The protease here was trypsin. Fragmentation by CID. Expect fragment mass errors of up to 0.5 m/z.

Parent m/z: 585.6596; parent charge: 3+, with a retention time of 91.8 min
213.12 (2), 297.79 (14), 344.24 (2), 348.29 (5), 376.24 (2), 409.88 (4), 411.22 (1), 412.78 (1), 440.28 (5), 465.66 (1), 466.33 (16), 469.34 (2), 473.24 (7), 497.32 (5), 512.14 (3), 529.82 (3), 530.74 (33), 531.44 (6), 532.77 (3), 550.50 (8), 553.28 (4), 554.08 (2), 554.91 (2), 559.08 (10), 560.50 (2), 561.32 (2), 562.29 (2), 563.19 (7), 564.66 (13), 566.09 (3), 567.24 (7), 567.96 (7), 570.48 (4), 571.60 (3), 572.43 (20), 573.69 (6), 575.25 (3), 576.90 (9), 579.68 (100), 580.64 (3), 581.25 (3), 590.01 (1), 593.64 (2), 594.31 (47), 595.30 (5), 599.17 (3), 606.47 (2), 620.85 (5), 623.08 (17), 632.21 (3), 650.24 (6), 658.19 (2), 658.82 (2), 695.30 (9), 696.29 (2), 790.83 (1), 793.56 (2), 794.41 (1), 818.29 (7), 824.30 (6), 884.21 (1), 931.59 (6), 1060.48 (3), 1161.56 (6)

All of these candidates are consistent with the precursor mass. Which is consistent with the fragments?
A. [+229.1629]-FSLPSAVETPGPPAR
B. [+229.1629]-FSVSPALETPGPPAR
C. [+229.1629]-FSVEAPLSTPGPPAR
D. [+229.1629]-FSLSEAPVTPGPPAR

Result: B, [+229.1629]-FSVSPALETPGPPAR.

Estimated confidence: high, 99%
Ions assigned:
297.79  y6^2
348.29  y7^2
440.28  y4
466.33  b7^2
469.34  y9^2
497.32  y5
530.74  b8^2
553.28  y11^2
563.19  b3
572.43  b9-18^2
579.68  precursor-18^3
581.25  b9^2
594.31  y6
595.30  y6+i
620.85  b10-18^2
632.21  b4-18
650.24  b4
695.30  y7
696.29  y7+i
818.29  b6
824.30  y8
931.59  b7
1060.48  b8
1161.56  b9